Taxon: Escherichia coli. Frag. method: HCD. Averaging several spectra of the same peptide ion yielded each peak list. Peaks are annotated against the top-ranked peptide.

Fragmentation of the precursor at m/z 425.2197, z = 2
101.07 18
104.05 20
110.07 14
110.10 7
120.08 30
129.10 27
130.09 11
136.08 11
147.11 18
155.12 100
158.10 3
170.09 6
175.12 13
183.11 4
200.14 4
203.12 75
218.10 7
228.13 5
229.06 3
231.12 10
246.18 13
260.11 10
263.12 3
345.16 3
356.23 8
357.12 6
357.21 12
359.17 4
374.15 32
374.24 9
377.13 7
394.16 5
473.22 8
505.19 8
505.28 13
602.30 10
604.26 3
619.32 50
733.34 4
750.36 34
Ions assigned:
| m/z | ion |
|---|---|
| 147.11 | y1 |
| 246.18 | y2 |
| 374.24 | y3 |
| 505.28 | y4 |
| 619.32 | y5 |
| 750.36 | y6 |
| 231.12 | b2 |
| 345.16 | b3 |
| 604.26 | b5 |
| 129.10 | y1-H2O |
| 130.09 | y1-NH3 |
| 356.23 | y3-H2O |
| 357.21 | y3-NH3 |
| 602.30 | y5-NH3 |
| 733.34 | y6-NH3 |
| 203.12 | a2 |
| 200.14 | int(QV-CO) |
| 228.13 | int(QV) |
| 260.11 | int(MQ) |
| 359.17 | int(MQV) |
| 374.15 | int(NMQ) |
| 377.13 | int(MNM) |
| 473.22 | int(NMQV) |
| 505.19 | int(MNMQ) |
| 101.07 | Imm-Q |
| 104.05 | Imm-M |
Possible peptides:
  VMNMQVK (secure)
Elemental formula: C35H64N10O10S2 | Matched intensity: 66% | Bond coverage: 6 of 6 | Order not fixed by the main ion series: none